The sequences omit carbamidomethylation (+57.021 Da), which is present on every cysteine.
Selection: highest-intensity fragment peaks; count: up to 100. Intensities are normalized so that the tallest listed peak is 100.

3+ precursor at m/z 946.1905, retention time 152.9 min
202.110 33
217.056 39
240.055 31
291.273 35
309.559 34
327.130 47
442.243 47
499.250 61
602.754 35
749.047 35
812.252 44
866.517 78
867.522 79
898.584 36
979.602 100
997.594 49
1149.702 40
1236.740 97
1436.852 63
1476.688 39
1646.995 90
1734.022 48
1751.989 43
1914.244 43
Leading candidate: ESQPSSNLLFSPISISGILSHLLLGAR - 0.90
Modifications: none; Mass error: +0.1 ppm; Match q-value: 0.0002; From protein: Serpin peptidase inhibitor, clade G (C1 inhibitor), member 1 (serping1, A0A671X2S7); Precursor neutral mass: 2835.550 Da
Peak labels: 327.130 is b3-18, 499.250 is int PSSNL, 866.517 is y8, 867.522 is y17^2, 979.602 is y9, 997.594 is y19^2, 1149.702 is y11, 1236.740 is y12, 1436.852 is y14, 1646.995 is y16, 1734.022 is y17

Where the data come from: Derived from Sparus aurata. Digest: trypsin. The peptides were measured on Q Exactive.